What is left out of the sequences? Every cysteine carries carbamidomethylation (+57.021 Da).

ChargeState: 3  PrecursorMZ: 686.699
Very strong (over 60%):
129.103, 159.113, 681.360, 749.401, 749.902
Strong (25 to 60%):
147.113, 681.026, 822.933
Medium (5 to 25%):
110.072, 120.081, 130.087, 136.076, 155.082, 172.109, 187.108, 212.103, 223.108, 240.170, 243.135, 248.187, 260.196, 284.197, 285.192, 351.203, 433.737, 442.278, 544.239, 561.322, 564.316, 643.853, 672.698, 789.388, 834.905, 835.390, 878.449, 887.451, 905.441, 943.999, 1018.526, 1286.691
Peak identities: 147.113 -> y1, 260.196 -> y2, 1286.691 -> y11, 643.853 -> y11++, 749.401 -> y13++, 822.933 -> y14++, 887.451 -> y15++, 943.999 -> y16++, 172.109 -> b1, 285.192 -> b2, 129.103 -> y1-H2O, 130.087 -> y1-NH3, 878.449 -> y15-H2O++, 834.905 -> b14-NH3++, 681.026 -> precursor-NH3+++, 120.081 -> Imm-F, 681.360 -> precursor-NH3+++ iso1, 749.902 -> y13++ iso1
Potential peptides: {"(carb)-KIEFPNPSEESRLDILK": "tentative"}
Observed mass: 2057.075 Da

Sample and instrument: This one is from Marchantia polymorpha. Digestion of the proteins employed trypsin. Precursors were fragmented using HCD; instrument: Q Exactive.